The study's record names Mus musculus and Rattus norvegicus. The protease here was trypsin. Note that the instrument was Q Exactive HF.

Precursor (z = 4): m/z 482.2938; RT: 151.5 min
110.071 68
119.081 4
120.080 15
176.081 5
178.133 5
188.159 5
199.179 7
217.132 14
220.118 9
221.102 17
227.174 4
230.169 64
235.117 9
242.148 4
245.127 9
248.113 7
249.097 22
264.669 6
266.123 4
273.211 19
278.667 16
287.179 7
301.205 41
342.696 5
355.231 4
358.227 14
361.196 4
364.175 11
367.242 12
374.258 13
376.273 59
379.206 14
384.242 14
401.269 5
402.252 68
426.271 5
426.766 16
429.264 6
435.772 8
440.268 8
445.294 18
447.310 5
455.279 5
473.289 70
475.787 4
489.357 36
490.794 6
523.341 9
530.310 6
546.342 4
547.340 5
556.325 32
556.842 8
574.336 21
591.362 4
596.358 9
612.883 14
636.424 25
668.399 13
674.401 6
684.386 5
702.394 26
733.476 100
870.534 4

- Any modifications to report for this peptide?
  Yes, this peptide carries a TMT 6/10/11-plex tag on the N-terminus and a TMT 6/10/11-plex tag on K13.

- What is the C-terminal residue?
  K, that is, lysine.

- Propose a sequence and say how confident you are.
  (+229.16)-ATATQLLQHPFIK(+229.16)
Confidence: firm

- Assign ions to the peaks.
  376.273 y1; 489.357 y2; 636.424 y3; 733.476 y4; 367.242 y4²⁺; 870.534 y5; 435.772 y5²⁺; 612.883 y8²⁺; 301.205 b1; 402.252 b2; 473.289 b3; 574.336 b4; 702.394 b5; 668.399 y9-NH3²⁺; 384.242 b2-H2O; 455.279 b3-H2O; 556.325 b4-H2O; 684.386 b5-H2O; 273.211 a1; 374.258 a2; 445.294 a3; 546.342 a4; 674.401 a5; 199.179 internal LL-CO; 217.132 internal PF-CO; 227.174 internal LL; 235.117 internal HP; 242.148 internal QL; 245.127 internal PF; 266.123 internal QH; 355.231 internal QLL; 379.206 internal LQH; 110.071 immonium H; 120.080 immonium F; 230.169 intact tag

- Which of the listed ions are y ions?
  y1, y2, y3, y4, y5 and y8.

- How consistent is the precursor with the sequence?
  The mass error is -2.2 ppm, as the calculated m/z is 482.2949.